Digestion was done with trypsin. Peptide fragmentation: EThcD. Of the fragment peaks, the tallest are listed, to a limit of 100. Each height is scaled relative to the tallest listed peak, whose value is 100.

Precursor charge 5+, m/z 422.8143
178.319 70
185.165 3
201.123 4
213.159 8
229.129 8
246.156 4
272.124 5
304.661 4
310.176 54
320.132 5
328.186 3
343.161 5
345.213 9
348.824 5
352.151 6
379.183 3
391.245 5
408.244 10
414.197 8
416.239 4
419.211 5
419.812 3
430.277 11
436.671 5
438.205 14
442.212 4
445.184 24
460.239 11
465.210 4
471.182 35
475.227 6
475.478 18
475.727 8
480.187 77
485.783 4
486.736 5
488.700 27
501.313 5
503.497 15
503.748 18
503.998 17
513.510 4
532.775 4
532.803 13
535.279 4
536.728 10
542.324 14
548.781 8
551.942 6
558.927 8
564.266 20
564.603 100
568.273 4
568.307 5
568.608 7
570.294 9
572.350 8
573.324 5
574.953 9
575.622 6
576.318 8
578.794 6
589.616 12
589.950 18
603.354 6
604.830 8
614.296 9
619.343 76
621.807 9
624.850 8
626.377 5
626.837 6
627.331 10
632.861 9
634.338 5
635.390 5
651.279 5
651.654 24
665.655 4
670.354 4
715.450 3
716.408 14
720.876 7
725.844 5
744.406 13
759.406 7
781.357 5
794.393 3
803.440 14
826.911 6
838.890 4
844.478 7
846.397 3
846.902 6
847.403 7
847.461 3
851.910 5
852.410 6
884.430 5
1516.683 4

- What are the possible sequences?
  VLDDLWKDHLSTM(+15.99)DHLR
Est. probability: 99%

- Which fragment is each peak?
  185.165 a2; 213.159 b2; 310.176 b3-H2O; 328.186 b3; 345.213 c3; 414.197 y10+++; 419.211 prec-H2O^5; 438.205 y7++; 460.239 c4; 486.736 z8++; 568.273 c14+++; 568.608 c14+++ M+1; 570.294 c9++; 573.324 c5; 589.616 z14+++; 589.950 z14+++ M+1; 626.837 c10++; 651.654 c16+++; 665.655 z16+++; 670.354 c11++; 720.876 c12++; 759.406 c6; 794.393 c13++; 851.910 c14++; 852.410 c14++ M+1

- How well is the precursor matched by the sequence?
  Compared with the calculated m/z (422.8135), the error amounts to +1.8 ppm.

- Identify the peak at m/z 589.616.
  The ion observed at m/z 589.616 is z14+++. It represents the last 14 residues (DLWKDHLSTMDHLR), charge 3+.

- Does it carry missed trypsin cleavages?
  Yes; the enzyme missed 1, after K7.